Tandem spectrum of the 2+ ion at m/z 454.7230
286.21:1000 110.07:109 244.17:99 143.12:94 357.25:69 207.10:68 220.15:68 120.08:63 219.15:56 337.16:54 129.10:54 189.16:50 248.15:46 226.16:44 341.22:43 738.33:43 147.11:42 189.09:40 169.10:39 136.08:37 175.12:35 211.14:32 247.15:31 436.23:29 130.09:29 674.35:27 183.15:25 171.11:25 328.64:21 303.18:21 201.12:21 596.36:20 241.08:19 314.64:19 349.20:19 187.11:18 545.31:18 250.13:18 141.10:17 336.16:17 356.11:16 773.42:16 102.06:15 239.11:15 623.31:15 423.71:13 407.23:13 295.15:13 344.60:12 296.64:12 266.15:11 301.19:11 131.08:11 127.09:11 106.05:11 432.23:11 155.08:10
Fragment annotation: {"147.11": "y1+", "244.17": "y2+", "407.23": "y3+", "623.31": "y5+", "738.33": "y6+", "171.11": "b2+", "129.10": "y1-H2O+", "130.09": "y1-NH3+", "226.16": "y2-H2O+", "143.12": "a2+", "102.06": "imm(E)", "136.08": "imm(Y)"}
Rank 1: AVDSEYPK
Assignment confidence: fairly confident, 90%
Formula: C40H61N9O15
Matched intensity: 18%
Bond coverage: 5 of 7
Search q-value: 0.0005
From protein: Matrix metalloproteinase-14 (MMP14, P50281)
Protein positions: 444-451
Observed mass: 907.431 Da
Residues the ladder does not order: A1-V2, S4-E5

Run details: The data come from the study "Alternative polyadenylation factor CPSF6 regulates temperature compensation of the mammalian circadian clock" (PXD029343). In terms of species, the sample is from Homo sapiens. Sample details: strain: U-2 OS; material: cells. Cleaved with trypsin. The peptide ions were fragmented by HCD; the mass spectrometer was Q Exactive HF.